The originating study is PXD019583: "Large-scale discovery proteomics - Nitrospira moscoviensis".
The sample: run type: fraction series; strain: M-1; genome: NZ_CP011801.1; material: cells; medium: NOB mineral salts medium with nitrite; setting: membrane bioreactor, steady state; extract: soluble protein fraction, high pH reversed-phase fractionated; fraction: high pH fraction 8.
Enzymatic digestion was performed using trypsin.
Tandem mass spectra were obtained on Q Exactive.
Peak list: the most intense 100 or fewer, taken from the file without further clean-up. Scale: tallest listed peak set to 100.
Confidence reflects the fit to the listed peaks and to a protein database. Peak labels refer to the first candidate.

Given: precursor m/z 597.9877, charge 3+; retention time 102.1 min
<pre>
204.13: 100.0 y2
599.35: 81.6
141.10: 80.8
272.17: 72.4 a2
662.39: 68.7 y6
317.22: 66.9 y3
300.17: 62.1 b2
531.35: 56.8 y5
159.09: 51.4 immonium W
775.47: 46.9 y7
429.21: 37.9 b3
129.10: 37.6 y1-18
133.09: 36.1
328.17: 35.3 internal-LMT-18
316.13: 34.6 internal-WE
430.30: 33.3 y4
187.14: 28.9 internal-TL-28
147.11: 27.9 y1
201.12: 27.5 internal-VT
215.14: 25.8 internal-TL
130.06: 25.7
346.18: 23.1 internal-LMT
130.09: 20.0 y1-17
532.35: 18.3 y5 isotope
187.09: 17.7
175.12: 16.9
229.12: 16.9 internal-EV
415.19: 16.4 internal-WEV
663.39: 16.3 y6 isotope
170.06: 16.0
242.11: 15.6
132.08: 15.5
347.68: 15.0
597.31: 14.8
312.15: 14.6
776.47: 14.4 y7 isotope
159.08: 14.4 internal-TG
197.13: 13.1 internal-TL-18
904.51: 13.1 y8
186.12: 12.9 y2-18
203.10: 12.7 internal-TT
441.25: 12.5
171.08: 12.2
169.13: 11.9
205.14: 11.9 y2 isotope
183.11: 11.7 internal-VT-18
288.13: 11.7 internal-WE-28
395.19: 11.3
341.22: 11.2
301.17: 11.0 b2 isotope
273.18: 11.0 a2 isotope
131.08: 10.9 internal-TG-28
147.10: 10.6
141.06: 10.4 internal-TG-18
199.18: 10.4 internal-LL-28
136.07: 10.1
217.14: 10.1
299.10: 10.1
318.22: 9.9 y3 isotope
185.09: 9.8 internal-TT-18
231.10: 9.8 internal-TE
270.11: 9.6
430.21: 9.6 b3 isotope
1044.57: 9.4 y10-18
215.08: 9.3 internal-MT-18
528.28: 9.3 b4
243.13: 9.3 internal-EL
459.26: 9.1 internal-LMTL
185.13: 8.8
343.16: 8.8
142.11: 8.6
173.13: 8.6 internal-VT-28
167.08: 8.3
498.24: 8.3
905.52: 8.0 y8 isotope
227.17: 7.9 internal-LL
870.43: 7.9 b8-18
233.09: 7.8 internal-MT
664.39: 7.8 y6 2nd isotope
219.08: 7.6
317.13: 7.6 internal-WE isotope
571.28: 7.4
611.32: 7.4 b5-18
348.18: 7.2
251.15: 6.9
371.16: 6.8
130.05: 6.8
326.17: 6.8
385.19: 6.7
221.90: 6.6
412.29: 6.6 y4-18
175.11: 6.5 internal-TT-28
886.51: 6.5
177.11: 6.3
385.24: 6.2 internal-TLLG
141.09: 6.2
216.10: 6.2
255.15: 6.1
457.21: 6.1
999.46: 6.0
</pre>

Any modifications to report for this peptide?
Nope.

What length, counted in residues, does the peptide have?
The peptide is 16 residues long.

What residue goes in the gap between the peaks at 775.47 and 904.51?
Delta = 129.04; match: glutamate (E) (residue mass 129.04).

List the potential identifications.
IWEVTTGTELMTLLGK (confidence 99%)

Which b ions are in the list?
b2, b3 and b4.